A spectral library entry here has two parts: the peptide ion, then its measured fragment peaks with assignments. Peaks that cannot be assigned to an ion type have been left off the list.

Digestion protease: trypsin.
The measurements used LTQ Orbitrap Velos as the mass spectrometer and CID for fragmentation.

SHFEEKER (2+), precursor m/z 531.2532
887.387 (6.07) = b7;
869.376 (5.40) = b7-18;
837.409 (100.00) = y6;
758.345 (3.78) = b6;
690.340 (33.57) = y5;
630.251 (11.00) = b5;
561.299 (13.84) = y4;
501.205 (8.69) = b4;
487.738 (20.08) = y7^2+;
432.256 (17.33) = y3;
419.204 (61.91) = y6^2+;
372.167 (23.68) = b3;
354.156 (6.17) = b3-18;
286.152 (2.05) = y2-18;
225.098 (55.96) = b2;
207.088 (3.60) = b2-18;
175.119 (13.70) = y1
Certainty: 99%

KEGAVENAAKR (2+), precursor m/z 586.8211
1044.542 (29.31) = y10;
998.526 (33.02) = b10;
915.499 (61.92) = y9;
870.435 (7.95) = b9;
858.474 (6.68) = y8;
787.441 (25.46) = y7;
688.371 (32.81) = y6;
614.311 (9.81) = b6;
578.311 (12.53) = p-17^2+;
559.331 (28.32) = y5;
522.776 (100.00) = y10^2+;
513.771 (35.98) = y10-18^2+;
485.273 (11.15) = b5;
458.253 (41.13) = y9^2+;
427.277 (6.17) = y4-18;
258.143 (8.64) = b2;
240.134 (15.82) = b2-18;
175.119 (19.14) = y1
Certainty: 99%

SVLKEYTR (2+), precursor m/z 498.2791
821.440 (4.32) = b7;
809.452 (27.47) = y6;
696.367 (37.45) = y5;
679.345 (2.87) = y5-17;
568.272 (59.08) = y4;
557.330 (7.68) = b5;
539.318 (2.23) = b5-18;
489.278 (20.31) = p-18^2+;
454.763 (3.93) = y7^2+;
439.230 (20.63) = y3;
428.286 (3.33) = b4;
411.227 (3.05) = b7^2+;
405.229 (100.00) = y6^2+;
396.227 (1.94) = y6-18^2+;
348.688 (15.09) = y5^2+;
340.175 (2.30) = y5-17^2+;
300.192 (7.09) = b3;
276.167 (2.58) = y2;
242.186 (12.41) = int(LK);
187.107 (8.63) = b2;
175.119 (10.33) = y1;
159.113 (15.92) = a2
Certainty: 99%